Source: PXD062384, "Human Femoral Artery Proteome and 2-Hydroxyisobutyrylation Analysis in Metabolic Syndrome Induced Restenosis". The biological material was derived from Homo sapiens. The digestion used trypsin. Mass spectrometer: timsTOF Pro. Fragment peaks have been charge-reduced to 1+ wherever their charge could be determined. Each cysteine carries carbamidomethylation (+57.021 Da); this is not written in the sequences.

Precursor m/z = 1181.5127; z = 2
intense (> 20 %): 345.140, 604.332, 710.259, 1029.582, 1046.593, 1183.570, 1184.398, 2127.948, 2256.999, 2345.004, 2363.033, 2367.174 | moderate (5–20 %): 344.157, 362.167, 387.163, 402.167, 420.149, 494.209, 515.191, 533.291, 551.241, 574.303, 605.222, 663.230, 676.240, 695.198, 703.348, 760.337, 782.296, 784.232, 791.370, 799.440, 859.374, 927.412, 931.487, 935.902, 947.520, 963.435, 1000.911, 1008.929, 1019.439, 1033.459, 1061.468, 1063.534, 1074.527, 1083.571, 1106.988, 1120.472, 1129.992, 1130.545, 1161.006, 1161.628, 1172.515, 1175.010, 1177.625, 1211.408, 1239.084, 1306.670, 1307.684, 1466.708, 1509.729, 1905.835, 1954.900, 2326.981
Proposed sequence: EITFLKNTVMECDACGMQQS
Reliability: firm, 99%
PTMs: only the fixed ones | Chemical formula: C96H156N26O35S4 | Error: -0.0 ppm | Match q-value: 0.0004 | Organism: Homo sapiens | Observed mass: 2361.011 Da | Order not fixed by the main ion series: E1-L5, K6-T8, C15-M17
Peak annotations:
362.167	y3
710.259	y6
604.332	b5
947.520	b8
1046.593	b9
1177.625	b10
1306.670	b11
1466.708	b12
791.370	b13(2+)
2256.999	b19
344.157	y3-H2O
345.140	y3-NH3
1000.911	y17-H2O(2+)
1120.472	b19-NH3(2+)
1172.515	prec-H2O(2+)
1307.684	b11 isotope